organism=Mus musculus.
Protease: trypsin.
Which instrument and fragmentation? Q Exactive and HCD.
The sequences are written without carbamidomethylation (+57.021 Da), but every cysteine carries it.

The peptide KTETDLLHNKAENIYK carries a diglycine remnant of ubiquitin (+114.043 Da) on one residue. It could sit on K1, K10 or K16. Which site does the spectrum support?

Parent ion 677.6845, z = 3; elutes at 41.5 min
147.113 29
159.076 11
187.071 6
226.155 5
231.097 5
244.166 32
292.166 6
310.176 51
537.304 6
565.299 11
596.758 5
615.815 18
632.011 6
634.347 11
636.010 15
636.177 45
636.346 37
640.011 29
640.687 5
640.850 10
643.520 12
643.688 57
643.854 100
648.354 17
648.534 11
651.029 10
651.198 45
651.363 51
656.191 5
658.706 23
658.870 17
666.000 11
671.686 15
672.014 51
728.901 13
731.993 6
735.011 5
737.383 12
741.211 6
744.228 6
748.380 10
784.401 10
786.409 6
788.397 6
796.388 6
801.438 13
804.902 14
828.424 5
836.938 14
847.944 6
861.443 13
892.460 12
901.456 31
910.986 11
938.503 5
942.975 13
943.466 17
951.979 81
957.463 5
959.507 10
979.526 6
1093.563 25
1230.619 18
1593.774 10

It is on K10, making the peptide KTETDLLHNK[GG]AENIYK. Looking at y1 at 147.113, y2 at 310.176 and b13++ at 804.902, the match is with K10, not with K16. y14++ at 901.456, y15++ at 951.979 and y8 at 1093.563 can be matched with the modification on K10, but not with it on K1.

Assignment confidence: good
Peaks accounted for: 147.11 [y1]; 310.18 [y2]; 537.30 [y4]; 737.38 [y6]; 979.53 [y7]; 1093.56 [y8]; 1230.62 [y9]; 615.82 [y9++]; 728.90 [y11++]; 786.41 [y12++]; 836.94 [y13++]; 901.46 [y14++]; 951.98 [y15++]; 801.44 [b7]; 938.50 [b8]; 804.90 [b13++]; 861.44 [b14++]; 942.98 [b15++]; 292.17 [y2-H2O]; 828.42 [y13-NH3++]; 892.46 [y14-H2O++]; 943.47 [y15-NH3++]; 784.40 [b7-NH3]; 796.39 [b13-NH3++]; 671.69 [parent-H2O+++]; 672.01 [parent-NH3+++]; 231.10 [internal TE]